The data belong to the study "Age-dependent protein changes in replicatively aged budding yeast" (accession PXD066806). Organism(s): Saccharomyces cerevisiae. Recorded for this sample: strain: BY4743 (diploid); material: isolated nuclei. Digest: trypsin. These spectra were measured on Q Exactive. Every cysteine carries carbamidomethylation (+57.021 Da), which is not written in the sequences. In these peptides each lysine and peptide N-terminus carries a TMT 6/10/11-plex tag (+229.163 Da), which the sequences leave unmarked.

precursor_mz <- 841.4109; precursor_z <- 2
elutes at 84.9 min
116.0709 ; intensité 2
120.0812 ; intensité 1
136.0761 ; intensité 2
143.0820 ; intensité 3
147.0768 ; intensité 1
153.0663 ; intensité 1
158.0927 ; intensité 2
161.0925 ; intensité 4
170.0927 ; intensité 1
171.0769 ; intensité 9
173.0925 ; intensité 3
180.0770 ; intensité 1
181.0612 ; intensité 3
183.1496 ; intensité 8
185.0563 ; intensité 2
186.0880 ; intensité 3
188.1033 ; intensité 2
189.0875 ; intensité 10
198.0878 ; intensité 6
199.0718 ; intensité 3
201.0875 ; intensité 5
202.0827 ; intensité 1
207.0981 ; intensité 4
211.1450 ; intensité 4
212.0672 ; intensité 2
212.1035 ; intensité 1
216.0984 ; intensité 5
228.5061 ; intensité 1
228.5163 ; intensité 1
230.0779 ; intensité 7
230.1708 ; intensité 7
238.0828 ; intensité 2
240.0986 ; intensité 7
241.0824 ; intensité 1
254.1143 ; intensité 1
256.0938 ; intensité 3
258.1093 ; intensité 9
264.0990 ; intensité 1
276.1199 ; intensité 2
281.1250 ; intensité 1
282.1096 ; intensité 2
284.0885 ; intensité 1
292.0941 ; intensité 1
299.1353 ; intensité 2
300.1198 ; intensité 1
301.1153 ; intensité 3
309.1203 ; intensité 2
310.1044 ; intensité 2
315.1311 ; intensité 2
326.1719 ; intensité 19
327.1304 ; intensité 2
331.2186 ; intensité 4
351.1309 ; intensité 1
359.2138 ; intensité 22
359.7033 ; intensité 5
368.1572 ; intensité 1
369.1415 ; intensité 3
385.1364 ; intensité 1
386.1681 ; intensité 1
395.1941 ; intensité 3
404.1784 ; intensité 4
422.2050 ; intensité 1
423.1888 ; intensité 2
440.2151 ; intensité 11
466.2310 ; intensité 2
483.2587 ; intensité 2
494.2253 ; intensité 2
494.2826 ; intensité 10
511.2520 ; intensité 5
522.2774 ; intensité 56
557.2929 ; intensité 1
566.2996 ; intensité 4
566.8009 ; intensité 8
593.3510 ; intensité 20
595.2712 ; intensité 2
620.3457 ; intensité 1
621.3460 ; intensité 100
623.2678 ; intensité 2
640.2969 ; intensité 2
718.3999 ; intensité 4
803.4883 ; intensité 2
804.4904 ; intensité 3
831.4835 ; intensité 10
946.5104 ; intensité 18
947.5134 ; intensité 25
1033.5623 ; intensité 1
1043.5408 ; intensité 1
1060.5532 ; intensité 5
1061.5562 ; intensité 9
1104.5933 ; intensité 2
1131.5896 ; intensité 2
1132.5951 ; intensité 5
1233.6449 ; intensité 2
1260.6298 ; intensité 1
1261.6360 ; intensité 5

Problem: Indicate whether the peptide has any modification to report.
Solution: None to report.

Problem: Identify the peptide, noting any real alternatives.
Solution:
1. EYVPLDNAEQSTS, 0.99

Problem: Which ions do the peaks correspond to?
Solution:
- 136.0761: immonium Y
- 158.0927: int(NA-CO)
- 173.0925: int(AE-CO)
- 183.1496: int(PL-CO)
- 186.0880: int(NA)
- 188.1033: int(QS-CO)
- 189.0875: y2-H2O
- 198.0878: int(QS-H2O)
- 201.0875: int(AE)
- 202.0827: int(DN-CO)
- 207.0981: y2
- 211.1450: int(PL)
- 216.0984: int(QS)
- 230.0779: int(DN)
- 230.1708: whole tag
- 240.0986: int(EQ-H2O)
- 258.1093: int(EQ)
- 276.1199: y3-H2O
- 301.1153: int(DNA)
- 315.1311: int(NAE)
- 326.1719: int(PLD)
- 331.2186: a1
- 359.2138: b1
- 404.1784: y4-H2O
- 440.2151: int(PLDN)
- 494.2826: a2
- 511.2520: int(PLDNA)
- 522.2774: b2
- 593.3510: a3
- 621.3460: b3
- 640.2969: int(PLDNAE)
- 718.3999: b4
- 803.4883: a5
- 831.4835: b5
- 946.5104: b6
- 1060.5532: b7
- 1131.5896: b8
- 1260.6298: b9